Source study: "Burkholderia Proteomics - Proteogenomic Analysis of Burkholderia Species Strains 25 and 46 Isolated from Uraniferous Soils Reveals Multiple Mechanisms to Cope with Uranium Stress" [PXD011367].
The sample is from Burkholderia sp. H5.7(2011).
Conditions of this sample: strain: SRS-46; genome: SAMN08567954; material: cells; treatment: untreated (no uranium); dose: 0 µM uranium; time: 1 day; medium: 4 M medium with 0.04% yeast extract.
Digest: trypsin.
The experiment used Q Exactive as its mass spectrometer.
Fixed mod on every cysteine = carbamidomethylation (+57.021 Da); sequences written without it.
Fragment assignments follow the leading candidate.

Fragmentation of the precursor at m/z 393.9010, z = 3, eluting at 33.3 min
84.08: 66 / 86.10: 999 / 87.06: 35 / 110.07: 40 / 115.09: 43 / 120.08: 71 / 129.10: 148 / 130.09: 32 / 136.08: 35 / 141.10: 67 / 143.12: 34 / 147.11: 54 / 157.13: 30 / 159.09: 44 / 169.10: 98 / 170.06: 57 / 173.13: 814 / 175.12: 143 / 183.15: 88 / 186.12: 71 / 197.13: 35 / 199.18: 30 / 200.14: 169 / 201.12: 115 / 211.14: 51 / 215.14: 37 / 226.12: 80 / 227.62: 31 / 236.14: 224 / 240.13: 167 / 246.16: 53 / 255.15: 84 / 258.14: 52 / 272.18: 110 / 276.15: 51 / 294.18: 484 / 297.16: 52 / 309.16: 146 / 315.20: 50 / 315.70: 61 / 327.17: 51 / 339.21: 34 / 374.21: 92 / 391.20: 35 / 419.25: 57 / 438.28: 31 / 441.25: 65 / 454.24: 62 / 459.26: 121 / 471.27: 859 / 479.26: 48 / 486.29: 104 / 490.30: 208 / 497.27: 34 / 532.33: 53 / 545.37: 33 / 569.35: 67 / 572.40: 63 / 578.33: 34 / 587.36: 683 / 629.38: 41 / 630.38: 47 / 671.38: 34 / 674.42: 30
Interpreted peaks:
mz,ion
86.10,imm(L/I)
471.27,y4
236.14,y4(2+)
240.13,internal-PAA
175.12,y1
374.21,y3
454.24,y4-NH3
246.16,y2
297.16,internal-PQA
327.17,internal-PAAS
143.12,a2
671.38,y6
339.21,internal-IPQ
578.33,b7-H2O
227.62,y4-NH3(2+)
438.28,b5
Proposed peptide: IGVPAASIPQAR, probability 0.99
Modifications: none; Molecular formula: C52H90N16O15; Intensity explained: 37%; Measured neutral mass: 1178.681 Da; Stretches of unproven order: I1-A5, S7-I8